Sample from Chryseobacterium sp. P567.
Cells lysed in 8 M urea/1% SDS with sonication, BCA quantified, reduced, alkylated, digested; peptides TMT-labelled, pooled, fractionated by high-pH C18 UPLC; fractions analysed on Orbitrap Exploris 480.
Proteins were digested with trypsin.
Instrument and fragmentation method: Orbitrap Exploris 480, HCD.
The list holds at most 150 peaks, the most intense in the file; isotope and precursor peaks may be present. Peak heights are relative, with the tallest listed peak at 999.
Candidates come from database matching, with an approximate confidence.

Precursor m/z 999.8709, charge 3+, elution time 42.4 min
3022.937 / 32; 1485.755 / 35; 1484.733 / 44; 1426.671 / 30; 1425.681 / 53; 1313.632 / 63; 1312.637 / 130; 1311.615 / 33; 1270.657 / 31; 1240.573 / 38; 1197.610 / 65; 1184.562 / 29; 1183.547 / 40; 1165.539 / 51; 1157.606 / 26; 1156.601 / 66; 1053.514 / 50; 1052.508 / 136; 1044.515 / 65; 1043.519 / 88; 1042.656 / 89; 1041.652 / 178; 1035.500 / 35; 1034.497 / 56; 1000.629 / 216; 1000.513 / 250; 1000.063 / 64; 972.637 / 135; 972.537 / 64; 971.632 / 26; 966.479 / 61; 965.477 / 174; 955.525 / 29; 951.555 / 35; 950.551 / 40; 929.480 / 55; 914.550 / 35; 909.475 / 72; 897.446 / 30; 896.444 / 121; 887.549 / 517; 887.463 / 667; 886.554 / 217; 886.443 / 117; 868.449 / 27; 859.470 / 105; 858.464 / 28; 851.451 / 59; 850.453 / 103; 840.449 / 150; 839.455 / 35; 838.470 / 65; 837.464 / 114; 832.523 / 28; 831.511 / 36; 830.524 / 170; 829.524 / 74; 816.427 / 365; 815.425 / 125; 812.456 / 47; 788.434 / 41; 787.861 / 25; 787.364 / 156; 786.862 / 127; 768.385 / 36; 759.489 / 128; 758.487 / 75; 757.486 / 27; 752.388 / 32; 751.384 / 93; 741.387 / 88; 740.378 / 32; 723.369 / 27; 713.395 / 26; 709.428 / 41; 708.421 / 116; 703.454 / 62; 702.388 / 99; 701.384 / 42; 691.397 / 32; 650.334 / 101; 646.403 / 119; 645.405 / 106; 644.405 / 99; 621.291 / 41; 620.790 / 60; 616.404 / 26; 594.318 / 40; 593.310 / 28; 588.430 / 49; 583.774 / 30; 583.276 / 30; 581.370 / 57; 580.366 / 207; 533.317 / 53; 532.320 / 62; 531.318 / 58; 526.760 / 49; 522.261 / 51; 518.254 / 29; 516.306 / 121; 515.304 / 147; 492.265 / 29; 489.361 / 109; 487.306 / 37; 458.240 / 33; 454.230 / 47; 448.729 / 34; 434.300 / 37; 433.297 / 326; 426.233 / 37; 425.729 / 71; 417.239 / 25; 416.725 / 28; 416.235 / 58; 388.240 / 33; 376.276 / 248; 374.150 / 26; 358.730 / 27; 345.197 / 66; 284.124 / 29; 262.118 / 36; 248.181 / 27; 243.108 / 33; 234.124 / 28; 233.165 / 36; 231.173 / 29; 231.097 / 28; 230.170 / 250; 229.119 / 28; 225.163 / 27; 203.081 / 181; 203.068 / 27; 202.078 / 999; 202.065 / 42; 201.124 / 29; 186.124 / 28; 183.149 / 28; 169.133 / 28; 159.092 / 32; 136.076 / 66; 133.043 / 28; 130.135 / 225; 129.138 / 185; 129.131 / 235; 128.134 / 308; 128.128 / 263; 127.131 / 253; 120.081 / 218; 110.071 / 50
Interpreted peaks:
y1 +K[+229.1629] 376.276
y2 +L 489.361
y3 +V 588.430
y4 +D 703.454
y5 +Q 831.511
y7 +PL 1041.652
b4 768.385
b5 +Q 896.444
b6 +F 1043.519
b7 +I 1156.601
b8 +N 1270.657
b10 +VD 1484.733
a5 868.449
imm F 120.081
imm Y 136.076
cleaved tag 230.170
tag reporter 127.131
tag reporter 128.128
tag reporter 128.134
tag reporter 129.131
tag reporter 129.138
tag reporter 130.135
cleaved tag iso1 231.173
b5 iso1 897.446
y7 iso1 1042.656
b6 iso1 1044.515
b7 iso1 1157.606
Candidates: {"[+229.1629]-FYNNQFINVDIETEPLQDVLK[+229.1629]": 0.90}
PTMs: a TMT 6/10/11-plex tag on the N-terminus and a TMT 6/10/11-plex tag on K21 | Calculated mass: 2996.5901 Da | Precursor error: +0.3 ppm | Explained intensity: 24% | Neutral mass: 2996.591 Da